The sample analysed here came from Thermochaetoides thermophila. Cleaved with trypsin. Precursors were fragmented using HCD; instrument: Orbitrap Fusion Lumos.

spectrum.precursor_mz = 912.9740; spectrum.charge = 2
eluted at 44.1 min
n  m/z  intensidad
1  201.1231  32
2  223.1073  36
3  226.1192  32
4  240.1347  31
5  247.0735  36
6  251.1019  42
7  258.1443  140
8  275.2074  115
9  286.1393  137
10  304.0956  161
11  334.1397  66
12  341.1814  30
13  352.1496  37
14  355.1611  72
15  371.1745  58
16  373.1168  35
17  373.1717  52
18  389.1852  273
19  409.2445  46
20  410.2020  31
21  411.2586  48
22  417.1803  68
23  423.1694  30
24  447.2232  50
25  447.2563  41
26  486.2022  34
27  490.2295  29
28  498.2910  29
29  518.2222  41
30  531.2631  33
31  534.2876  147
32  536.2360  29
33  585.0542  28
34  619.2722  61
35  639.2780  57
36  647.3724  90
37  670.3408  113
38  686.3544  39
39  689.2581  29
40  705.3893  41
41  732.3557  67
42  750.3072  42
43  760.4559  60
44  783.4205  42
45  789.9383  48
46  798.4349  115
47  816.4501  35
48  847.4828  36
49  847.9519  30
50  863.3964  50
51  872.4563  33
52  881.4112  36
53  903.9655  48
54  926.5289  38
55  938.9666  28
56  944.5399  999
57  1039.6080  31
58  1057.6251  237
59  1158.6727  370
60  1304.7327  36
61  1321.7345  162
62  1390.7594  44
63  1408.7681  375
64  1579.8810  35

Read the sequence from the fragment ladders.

The neutral mass is 1823.933 Da for the 2+ precursor at m/z 912.9740.

The y ions, taken from the C-terminus, build up from water plus a proton (19.018):
y2 275.2074: +256.1896 = a gap consistent with K + K
y4 447.2563: +172.0489 = a gap, perhaps D + G
y5 534.2876: +87.0313 = S
y6 647.3724: +113.0848 = L/I
y7 760.4559: +113.0835 = L/I
y8 847.4828: +87.0269 = S
y9 944.5399: +97.0571 = P
y10 1057.6251: +113.0852 = L/I
y11 1158.6727: +101.0476 = T
y12 1321.7345: +163.0618 = Y
y13 1408.7681: +87.0336 = S
Beyond the last y ion, up to the whole peptide (MH+): 416.17 = an unassigned stretch

The b ladder begins at 1.007 (a proton) and is read from the N-terminus:
b2 247.0735: +246.0662 = a gap, perhaps D + M
b3 304.0956: +57.0221 = G
b4 417.1803: +113.0847 = L/I
b 881.4112: +464.2309 = an unassigned stretch

These steps get as far as <gap 246.0662>GLSYTLPSLLS<gap 172.0489><gap 256.1896>, leaving the gaps open. L = Leu or Ile.

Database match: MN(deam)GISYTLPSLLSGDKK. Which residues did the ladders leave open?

246.0662 Da is MN(deam), whose residues add up to 246.067.
172.0489 Da is GD, whose residues add up to 172.048.
256.1896 Da is KK, whose residues add up to 256.190.
The whole peptide comes to 1823.934 Da, against 1823.933 measured.

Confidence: very high
Assigned peaks: y2 275.2074 | y4 447.2563 | y5 534.2876 | y6 647.3724 | y7 760.4559 | y8 847.4828 | y9 944.5399 | y10 1057.6251 | y11 1158.6727 | y12 1321.7345 | y13 1408.7681 | y15 2+ 789.9383 | b2 247.0735 | b3 304.0956 | b4 417.1803 | b8 881.4112 | y9-H2O 926.5289 | y10-H2O 1039.6080 | y13-H2O 1390.7594 | b5-H2O 486.2022 | b7-H2O 750.3072 | b8-H2O 863.3964 | a4 389.1852 | precursor-H2O 2+ 903.9655 | int. IS 201.1231 | int. SY-CO 223.1073 | int. GIS-H2O 240.1347 | int. SY 251.1019 | int. GIS 258.1443 | int. N(deam)GI 286.1393 | int. SYT-H2O 334.1397 | int. SYT 352.1496 | int. N(deam)GIS 373.1717 | int. LPSL 411.2586 | int. PSLLS 498.2910